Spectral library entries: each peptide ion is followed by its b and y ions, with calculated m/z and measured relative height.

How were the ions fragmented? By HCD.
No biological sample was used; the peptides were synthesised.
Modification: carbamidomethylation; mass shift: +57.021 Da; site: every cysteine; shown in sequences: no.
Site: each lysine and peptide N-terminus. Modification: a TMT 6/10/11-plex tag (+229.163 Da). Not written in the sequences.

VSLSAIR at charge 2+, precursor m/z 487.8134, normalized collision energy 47
moz=175.119 h=1000 id=y1
moz=288.203 h=70 id=y2
moz=329.239 h=270 id=b1
moz=359.240 h=50 id=y3
moz=416.271 h=440 id=b2
moz=446.272 h=60 id=y4
moz=529.355 h=350 id=b3
moz=559.356 h=50 id=y5
moz=616.387 h=690 id=b4
moz=646.388 h=140 id=y6
moz=687.424 h=160 id=b5

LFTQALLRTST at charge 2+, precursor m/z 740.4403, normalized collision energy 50
moz=120.066 h=80 id=y1
moz=207.098 h=80 id=y2
moz=343.254 h=1000 id=b1
moz=464.246 h=50 id=y4
moz=490.323 h=470 id=b2
moz=577.330 h=30 id=y5
moz=591.370 h=360 id=b3
moz=690.414 h=20 id=y6
moz=719.429 h=500 id=b4
moz=761.452 h=30 id=y7
moz=790.466 h=320 id=b5
moz=889.510 h=30 id=y8
moz=903.550 h=70 id=b6
moz=990.558 h=20 id=y9
moz=1016.634 h=10 id=b7
moz=1137.626 h=10 id=y10

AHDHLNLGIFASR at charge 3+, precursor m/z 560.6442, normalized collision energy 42
moz=175.119 h=230 id=y1
moz=219.637 h=80 id=b2++
moz=262.151 h=40 id=y2
moz=277.150 h=110 id=b3++
moz=301.207 h=190 id=b1
moz=333.188 h=60 id=y3
moz=345.680 h=830 id=b4++
moz=402.222 h=90 id=b5++
moz=438.266 h=210 id=b2
moz=459.243 h=210 id=b6++
moz=480.257 h=170 id=y4
moz=515.785 h=20 id=b7++
moz=544.296 h=80 id=b8++
moz=553.293 h=1000 id=b3
moz=593.341 h=70 id=y5
moz=650.362 h=330 id=y6
moz=690.352 h=160 id=b4
moz=763.446 h=160 id=y7
moz=803.436 h=10 id=b5
moz=877.489 h=260 id=y8
moz=990.573 h=80 id=y9

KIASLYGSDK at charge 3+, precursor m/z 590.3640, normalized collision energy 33
moz=289.671 h=10 id=y3++
moz=294.218 h=150 id=b1++
moz=350.760 h=220 id=b2++
moz=376.276 h=500 id=y1
moz=386.278 h=510 id=b3++
moz=399.713 h=50 id=y5++
moz=429.794 h=790 id=b4++
moz=486.336 h=1000 id=b5++
moz=491.303 h=120 id=y2
moz=567.868 h=850 id=b6++
moz=578.335 h=240 id=y3
moz=587.428 h=50 id=b1
moz=596.379 h=340 id=b7++
moz=635.356 h=880 id=y4
moz=639.895 h=120 id=b8++
moz=697.408 h=410 id=b9++
moz=700.512 h=20 id=b2
moz=771.549 h=30 id=b3
moz=798.419 h=440 id=y5
moz=858.581 h=60 id=b4
moz=911.504 h=70 id=y6
moz=971.665 h=60 id=b5
moz=998.536 h=110 id=y7
moz=1069.573 h=50 id=y8
moz=1182.657 h=30 id=y9

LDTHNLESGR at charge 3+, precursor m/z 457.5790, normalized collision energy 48
moz=175.119 h=220 id=y1
moz=232.140 h=60 id=y2
moz=319.172 h=250 id=y3
moz=343.254 h=240 id=b1
moz=348.698 h=20 id=b4++
moz=405.719 h=20 id=b5++
moz=448.215 h=100 id=y4
moz=458.281 h=1000 id=b2
moz=559.329 h=210 id=b3
moz=561.299 h=70 id=y5
moz=675.342 h=70 id=y6
moz=696.388 h=10 id=b4

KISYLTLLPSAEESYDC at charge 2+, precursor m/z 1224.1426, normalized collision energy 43
moz=179.048 h=440 id=y1
moz=294.075 h=347 id=y2
moz=457.139 h=40 id=y3
moz=587.428 h=1000 id=b1
moz=695.957 h=67 id=b8++
moz=700.512 h=347 id=b2
moz=787.544 h=387 id=b3
moz=950.608 h=520 id=b4
moz=1063.692 h=467 id=b5
moz=1164.739 h=507 id=b6
moz=1277.823 h=160 id=b7
moz=1390.907 h=53 id=b8

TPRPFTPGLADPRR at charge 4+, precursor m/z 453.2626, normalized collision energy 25
moz=175.119 h=48 id=y1
moz=598.853 h=16 id=b9++
moz=691.885 h=1000 id=y12++

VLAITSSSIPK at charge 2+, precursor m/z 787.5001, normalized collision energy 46
moz=329.239 h=1000 id=b1
moz=376.276 h=250 id=y1
moz=442.323 h=850 id=b2
moz=473.328 h=910 id=y2
moz=513.360 h=870 id=b3
moz=586.413 h=20 id=y3
moz=626.444 h=270 id=b4
moz=673.445 h=10 id=y4
moz=727.492 h=110 id=b5
moz=760.477 h=10 id=y5
moz=814.524 h=60 id=b6
moz=847.509 h=10 id=y6
moz=901.556 h=30 id=b7
moz=988.588 h=10 id=b8